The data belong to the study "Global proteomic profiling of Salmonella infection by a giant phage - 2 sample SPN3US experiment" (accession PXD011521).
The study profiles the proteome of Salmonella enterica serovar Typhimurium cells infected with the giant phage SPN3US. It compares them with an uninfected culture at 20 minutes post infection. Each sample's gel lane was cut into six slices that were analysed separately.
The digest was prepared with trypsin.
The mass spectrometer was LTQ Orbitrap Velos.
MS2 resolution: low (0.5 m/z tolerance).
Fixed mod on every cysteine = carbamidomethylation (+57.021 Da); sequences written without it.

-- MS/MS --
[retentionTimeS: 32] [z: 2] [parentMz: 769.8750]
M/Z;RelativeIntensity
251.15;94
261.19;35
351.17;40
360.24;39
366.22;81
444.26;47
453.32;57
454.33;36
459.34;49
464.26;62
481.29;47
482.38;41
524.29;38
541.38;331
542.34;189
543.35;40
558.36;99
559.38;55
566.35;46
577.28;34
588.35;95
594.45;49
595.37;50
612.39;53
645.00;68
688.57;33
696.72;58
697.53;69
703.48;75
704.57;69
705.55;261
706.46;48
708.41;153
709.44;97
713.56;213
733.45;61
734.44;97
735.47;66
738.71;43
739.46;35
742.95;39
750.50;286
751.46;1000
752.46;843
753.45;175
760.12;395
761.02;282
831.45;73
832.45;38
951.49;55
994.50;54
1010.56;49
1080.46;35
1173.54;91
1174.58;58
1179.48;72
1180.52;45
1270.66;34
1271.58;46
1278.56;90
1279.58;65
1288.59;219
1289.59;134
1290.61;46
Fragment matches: no ion series assigned
Sequence: unassigned
Measured neutral mass: 1537.735 Da